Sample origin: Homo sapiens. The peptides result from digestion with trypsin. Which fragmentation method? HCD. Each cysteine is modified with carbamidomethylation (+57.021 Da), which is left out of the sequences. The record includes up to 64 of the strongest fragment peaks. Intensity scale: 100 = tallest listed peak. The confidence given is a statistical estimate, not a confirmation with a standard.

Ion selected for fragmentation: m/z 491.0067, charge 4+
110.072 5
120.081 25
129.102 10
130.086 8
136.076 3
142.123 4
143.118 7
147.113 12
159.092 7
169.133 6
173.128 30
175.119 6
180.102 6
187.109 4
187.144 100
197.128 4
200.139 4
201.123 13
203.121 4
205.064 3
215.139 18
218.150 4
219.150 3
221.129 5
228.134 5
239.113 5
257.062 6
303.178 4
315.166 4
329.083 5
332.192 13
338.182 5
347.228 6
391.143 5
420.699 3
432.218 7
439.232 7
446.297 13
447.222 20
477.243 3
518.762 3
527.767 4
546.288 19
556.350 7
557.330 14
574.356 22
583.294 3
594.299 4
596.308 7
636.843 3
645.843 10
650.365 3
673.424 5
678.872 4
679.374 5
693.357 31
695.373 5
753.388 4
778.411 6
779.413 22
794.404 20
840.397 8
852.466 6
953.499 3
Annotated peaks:
y1 147.11
y2 218.15
y3 332.19
y4 447.22
y5 546.29
y6 693.36
y7 794.40
y11++ 650.37
y12++ 678.87
b2 215.14
b9++ 527.77
y1-H2O 129.10
y1-NH3 130.09
y2-H2O 200.14
y2-NH3 201.12
y3-NH3 315.17
b2-H2O 197.13
b9-H2O++ 518.76
a2 187.14
int M[+15.9949]G 205.06
int M[+15.9949]GW 391.14
imm(H) 110.07
imm(F) 120.08
imm(W) 159.09
y12++ iso1 679.37
ID: TLM[+15.9949]GWGVRHITFVDNAK (confidence 99%)
Bonds covered: 11 of 16
Source protein: Ubiquitin-like modifier-activating enzyme ATG7 (ATG7, O95352)
Protein's organism: Homo sapiens
Precursor neutral mass: 1959.998 Da